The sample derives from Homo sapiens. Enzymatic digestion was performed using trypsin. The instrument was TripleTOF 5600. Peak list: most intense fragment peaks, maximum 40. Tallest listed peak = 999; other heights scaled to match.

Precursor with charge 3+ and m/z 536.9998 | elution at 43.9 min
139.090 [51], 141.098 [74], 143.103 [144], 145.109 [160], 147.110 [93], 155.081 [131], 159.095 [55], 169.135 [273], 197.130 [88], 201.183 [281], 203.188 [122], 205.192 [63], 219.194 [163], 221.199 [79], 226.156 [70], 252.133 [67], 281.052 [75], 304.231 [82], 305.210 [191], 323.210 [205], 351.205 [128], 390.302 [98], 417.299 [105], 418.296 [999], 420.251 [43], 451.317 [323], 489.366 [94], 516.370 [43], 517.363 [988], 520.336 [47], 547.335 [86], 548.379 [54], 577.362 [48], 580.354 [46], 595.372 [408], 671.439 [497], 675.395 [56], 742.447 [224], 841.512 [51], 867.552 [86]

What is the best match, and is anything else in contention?
[iTRAQ8plex]-LVPGPVFGSK[iTRAQ8plex]
Confidence: near certain, 99%
Also possible: none close

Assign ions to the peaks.
155.081 internal PG
169.135 internal VP-CO
197.130 internal VP
252.133 internal PGP
305.210 whole tag
351.205 internal VPGP
390.302 a(1)
418.296 b(1)
451.317 y(1)
489.366 a(2)
517.363 b(2)
520.336 y(2)-H2O
577.362 y(3)-H2O
595.372 y(3)
671.439 b(4)
742.447 y(4)
841.512 y(5)
867.552 b(6)

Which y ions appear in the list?
y1, y3, y4 and y5.

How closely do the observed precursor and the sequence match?
With a calculated m/z of 537.0026, the error comes to -5.3 ppm.